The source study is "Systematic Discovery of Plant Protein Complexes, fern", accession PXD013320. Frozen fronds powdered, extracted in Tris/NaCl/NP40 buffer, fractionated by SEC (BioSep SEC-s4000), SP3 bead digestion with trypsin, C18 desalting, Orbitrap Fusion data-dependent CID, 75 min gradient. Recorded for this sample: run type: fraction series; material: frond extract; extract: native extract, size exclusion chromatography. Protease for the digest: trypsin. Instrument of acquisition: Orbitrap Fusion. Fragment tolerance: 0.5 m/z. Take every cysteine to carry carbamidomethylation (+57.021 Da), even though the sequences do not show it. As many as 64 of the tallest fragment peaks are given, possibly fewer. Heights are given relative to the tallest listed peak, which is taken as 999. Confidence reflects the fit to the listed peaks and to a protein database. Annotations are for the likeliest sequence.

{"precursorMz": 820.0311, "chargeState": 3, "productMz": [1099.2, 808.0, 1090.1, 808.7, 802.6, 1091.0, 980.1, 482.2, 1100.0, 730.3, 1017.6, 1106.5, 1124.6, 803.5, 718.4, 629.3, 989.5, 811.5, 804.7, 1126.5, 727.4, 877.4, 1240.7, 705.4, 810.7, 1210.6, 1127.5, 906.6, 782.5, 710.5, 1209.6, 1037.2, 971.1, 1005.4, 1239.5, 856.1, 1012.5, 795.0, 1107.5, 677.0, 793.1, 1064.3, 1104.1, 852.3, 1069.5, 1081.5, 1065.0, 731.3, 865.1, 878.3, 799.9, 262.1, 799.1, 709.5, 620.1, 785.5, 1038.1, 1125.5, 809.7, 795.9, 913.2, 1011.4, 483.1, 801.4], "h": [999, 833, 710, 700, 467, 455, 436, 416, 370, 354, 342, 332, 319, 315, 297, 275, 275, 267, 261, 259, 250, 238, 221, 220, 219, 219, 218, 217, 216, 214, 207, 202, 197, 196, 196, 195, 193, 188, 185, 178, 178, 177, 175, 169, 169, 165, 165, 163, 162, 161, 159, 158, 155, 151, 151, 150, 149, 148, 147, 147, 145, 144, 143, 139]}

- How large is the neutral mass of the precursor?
  The calculation (m/z − 1.00728) × 3 returns 2457.071 Da.

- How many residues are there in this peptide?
  21 residues.

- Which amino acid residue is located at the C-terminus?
  Arginine, symbol R.

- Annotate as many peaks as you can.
    1099.2 b19(2+)
  1090.1 b19-H2O(2+)
  980.1 b17-H2O(2+)
  482.2 y4
  730.3 y6
  1017.6 b18(2+)
  1106.5 y9
  1124.6 b10
  718.4 b13-H2O(2+)
  629.3 y5
  727.4 b13(2+)
  877.4 y7
  705.4 b6
  906.6 b16-H2O(2+)
  782.5 b14-H2O(2+)
  1005.4 y8
  1239.5 b11
  856.1 b15-H2O(2+)
  1107.5 y9 13C
  677.0 b12(2+)
  852.3 b7
  731.3 y6 13C
  865.1 b15(2+)
  878.3 y7 13C
  262.1 y2
  483.1 y4 13C

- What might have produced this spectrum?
  HADFFSFGTNDLTQM[Oxidation]TFGYSR (prob. 0.99)

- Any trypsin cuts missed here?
  Zero missed sites.